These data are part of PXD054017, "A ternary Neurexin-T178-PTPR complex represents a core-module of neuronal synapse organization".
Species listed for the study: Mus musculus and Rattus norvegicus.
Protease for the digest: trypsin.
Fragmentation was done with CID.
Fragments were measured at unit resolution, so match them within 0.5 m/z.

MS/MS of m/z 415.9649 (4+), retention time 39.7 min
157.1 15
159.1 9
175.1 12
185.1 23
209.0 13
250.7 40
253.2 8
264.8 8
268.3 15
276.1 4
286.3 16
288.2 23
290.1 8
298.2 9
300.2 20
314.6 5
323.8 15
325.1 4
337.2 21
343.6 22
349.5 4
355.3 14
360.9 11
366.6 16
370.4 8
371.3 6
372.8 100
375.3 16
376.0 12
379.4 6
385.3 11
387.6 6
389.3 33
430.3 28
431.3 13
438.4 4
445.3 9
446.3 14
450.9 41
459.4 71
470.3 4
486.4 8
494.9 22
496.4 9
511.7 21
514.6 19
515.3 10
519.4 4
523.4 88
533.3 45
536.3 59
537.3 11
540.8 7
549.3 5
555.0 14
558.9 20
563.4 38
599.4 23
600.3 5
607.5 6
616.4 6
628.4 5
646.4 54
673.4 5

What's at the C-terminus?
Arginine (R)

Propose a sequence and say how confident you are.
KRYPAWDAHFVDR, 0.99

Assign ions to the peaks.
mz,ion
175.1,y(1)
290.1,y(2)
389.3,y(3)
536.3,y(4)
673.4,y(5)
372.8,y(6)²⁺
523.4,y(8)²⁺
558.9,y(9)²⁺
607.5,y(10)²⁺
616.4,b(5)
459.4,b(7)²⁺
494.9,b(8)²⁺
563.4,b(9)²⁺
157.1,y(1)-H2O
599.4,b(5)-NH3
430.3,y(7)²⁺ or b(3)-H2O
159.1,Imm-W
537.3,y(4) iso1
600.3,b(5)-NH3 iso1

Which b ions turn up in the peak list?
b5, b7, b8 and b9.

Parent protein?
XK-related protein 6 (Xkr6, E9Q6C8, Mus musculus), residues 589 to 601; it is shared, with other genes numbering 2.

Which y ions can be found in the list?
y1, y2, y3, y4, y5, y6, y8, y9 and y10.

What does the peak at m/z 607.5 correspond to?
That's y(10)²⁺ at m/z 607.5, in other words the last 10 residues (PAWDAHFVDR), charge 2+.